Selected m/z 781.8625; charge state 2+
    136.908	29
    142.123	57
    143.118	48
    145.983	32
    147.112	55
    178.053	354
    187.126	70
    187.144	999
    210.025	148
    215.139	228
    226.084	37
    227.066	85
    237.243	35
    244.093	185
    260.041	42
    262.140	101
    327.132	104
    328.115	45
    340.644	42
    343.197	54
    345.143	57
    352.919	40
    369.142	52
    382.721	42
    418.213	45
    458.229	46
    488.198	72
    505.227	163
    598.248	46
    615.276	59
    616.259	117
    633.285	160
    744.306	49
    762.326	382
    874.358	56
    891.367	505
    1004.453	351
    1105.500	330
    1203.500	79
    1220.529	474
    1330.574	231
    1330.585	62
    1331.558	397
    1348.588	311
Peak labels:
- y_1, 147.112
- y_2, 262.140
- y_4, 505.227
- y_5, 633.285
- y_6, 762.326
- y_7, 891.367
- y_8, 1004.453
- y_9, 1105.500
- y_10, 1220.529
- y_11, 1348.588
- b_2, 215.139
- b_3, 343.197
- b_4, 458.229
- y_4-NH3, 488.198
- y_5-H2O, 615.276
- y_5-NH3, 616.259
- y_10-NH3, 1203.500
- y_11-H2O, 1330.574
- y_11-NH3, 1331.558
- a_2, 187.144
- int QD, 244.093
- int QDT-H2O, 327.132
- int QDT, 345.143
Best candidate: TIQDTLEEQNEDK
Match probability: 0.99
Error: -0.2 ppm; Backbone bonds with an ion: 10 of 12; Source protein: DNA ligase 1 (Lig1, P37913); Residues the ladder does not order: T1-I2, N10-E11

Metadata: Species: Mus musculus. Proteolysis was carried out with trypsin. Acquisition instrument: Orbitrap Fusion Lumos. Charge deconvolution was applied to those fragments whose charge was readable.